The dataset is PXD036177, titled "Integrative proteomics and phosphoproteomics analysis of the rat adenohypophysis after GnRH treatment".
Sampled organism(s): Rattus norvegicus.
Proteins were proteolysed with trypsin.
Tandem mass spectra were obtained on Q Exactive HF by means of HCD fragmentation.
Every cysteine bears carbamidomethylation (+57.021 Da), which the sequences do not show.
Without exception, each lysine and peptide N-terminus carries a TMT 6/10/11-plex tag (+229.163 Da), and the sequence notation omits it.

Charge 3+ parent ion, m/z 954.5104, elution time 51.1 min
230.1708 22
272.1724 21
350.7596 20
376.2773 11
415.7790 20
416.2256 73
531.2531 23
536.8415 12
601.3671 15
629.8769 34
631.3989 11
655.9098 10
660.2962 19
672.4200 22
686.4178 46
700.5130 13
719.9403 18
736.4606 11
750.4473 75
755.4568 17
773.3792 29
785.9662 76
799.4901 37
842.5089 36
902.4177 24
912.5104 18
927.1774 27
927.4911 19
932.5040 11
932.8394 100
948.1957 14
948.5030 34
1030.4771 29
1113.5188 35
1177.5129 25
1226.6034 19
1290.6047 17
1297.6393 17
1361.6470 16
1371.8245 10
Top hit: LKDLEEGIQALM(+31.99)QELEDGSPR
Confidence: 35%
Interpreted peaks:
intact tag: 230.17
y2: 272.17
b2++: 350.76
y4: 416.23
y5: 531.25
y6: 660.30
b2: 700.51
y7: 773.38
y8: 902.42
parent-H2O+++: 948.50
y9: 1030.48